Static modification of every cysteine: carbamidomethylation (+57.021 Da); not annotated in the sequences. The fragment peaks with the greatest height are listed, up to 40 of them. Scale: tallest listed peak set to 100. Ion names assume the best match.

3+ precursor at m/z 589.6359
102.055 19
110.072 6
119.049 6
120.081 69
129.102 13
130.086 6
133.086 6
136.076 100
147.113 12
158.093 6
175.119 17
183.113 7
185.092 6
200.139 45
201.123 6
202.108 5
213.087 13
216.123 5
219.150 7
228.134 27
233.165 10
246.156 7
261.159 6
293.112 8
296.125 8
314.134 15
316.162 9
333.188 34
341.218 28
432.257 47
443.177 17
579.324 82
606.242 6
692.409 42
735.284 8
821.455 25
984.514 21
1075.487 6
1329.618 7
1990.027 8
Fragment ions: 175.119 -> y1 +R | 246.156 -> y2 +A | 333.188 -> y3 +S | 432.257 -> y4 +V | 579.324 -> y5 +F | 692.409 -> y6 +L | 821.455 -> y7 +E | 984.514 -> y8 +Y | 228.134 -> b2 +NL | 341.218 -> b3 +L | 1075.487 -> b9 | 158.093 -> y1-17 | 316.162 -> y3-17 | 200.139 -> a2 | 185.092 -> internal PD-28 | 213.087 -> internal PD | 233.165 -> internal LF-28 | 261.159 -> internal LF | 293.112 -> internal EY | 296.125 -> internal PDT-18 | 314.134 -> internal PDT | 443.177 -> internal PDTE | 606.242 -> internal PDTEY | 735.284 -> internal PDTEYE | 102.055 -> immonium E | 120.081 -> immonium F | 136.076 -> immonium Y
First choice: NLLPDTEYELFVSAR
ID confidence: confident
Molecular formula: C80H123N19O26 | Monoisotopic mass: 1765.8887 Da | Precursor error: -1.6 ppm | Bond coverage: 10 of 14 | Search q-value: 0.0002 | Species: Danio rerio | Order not fixed by the main ion series: N1-L2, P4-E7

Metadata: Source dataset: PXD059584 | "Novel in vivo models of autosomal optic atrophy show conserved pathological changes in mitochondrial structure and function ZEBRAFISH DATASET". Species of origin: Danio rerio. Conditions of this sample: material: larval heads. The proteins had been digested by trypsin. Run on Q Exactive. These are deconvoluted peaks, so an ion of higher charge, the precursor included, can appear at its 1+ m/z.